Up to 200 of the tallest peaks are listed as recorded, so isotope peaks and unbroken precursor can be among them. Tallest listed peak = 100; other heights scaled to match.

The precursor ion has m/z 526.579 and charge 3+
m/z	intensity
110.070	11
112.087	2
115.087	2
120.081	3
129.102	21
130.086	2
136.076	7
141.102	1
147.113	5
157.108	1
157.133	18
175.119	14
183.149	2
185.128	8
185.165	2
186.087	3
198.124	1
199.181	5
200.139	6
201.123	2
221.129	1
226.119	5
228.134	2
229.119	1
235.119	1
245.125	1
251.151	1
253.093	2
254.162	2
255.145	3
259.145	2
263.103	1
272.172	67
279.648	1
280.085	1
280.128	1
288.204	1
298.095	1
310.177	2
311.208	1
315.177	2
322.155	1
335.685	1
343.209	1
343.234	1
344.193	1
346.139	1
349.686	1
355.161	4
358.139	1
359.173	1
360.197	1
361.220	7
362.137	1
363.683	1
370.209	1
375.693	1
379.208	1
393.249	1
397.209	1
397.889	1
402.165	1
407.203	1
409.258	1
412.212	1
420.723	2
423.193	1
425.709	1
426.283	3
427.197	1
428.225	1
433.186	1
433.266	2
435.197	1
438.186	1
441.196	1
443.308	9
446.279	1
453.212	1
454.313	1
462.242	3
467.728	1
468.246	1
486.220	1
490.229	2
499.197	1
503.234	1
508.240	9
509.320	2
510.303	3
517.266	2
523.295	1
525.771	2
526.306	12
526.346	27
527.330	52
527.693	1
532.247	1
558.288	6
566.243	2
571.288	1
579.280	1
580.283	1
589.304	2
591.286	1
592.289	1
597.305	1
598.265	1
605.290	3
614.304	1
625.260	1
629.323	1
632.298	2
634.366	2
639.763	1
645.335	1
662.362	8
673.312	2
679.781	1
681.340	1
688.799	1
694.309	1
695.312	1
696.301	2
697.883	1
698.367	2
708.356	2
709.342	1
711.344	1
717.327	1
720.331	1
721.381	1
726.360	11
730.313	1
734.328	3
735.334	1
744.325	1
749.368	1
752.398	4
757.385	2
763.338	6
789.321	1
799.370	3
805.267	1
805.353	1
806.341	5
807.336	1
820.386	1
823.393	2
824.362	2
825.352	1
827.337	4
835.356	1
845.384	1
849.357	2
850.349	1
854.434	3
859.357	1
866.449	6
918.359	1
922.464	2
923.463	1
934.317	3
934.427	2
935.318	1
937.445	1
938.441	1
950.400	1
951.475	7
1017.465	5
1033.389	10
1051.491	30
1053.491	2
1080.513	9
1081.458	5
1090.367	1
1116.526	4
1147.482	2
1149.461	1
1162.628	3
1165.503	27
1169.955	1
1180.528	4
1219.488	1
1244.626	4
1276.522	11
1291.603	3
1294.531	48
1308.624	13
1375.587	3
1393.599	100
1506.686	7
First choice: ALVEC[+57.0215]RDEEDVSR
Assignment confidence: confident, 99%
Also possible: none in contention
PTMs: carbamidomethylation on C5
Intensity explained: 29%
Residues the ladder does not order: E4-C5, E9-D10, V11-S12
What each peak is:
112.087: imm(R-NH3)
157.108: y1-H2O
157.133: a2
175.119: y1
185.128: b2
245.125: y2-NH3
343.209: y3-H2O
344.193: y3-NH3
361.220: y3
503.234: y8^2
605.290: y5
734.328: y6
735.334: y6 13C
849.357: y7
1147.482: y9-H2O
1276.522: y10-H2O
1294.531: y10
1375.587: y11-H2O
1393.599: y11
1506.686: y12
Likely interfering peptide: KVM[+15.9949]VDHPQEIDPR [z=3] - y2 272.172, b5 589.304, y5 629.323, b6 726.360, y6 757.385, y7 854.434, b8 951.475, b9 1080.513, b11 1308.624

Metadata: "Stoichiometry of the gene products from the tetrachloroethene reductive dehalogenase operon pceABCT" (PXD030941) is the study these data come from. Proteolysis was carried out with trypsin. The instrument used was Orbitrap Exploris 480.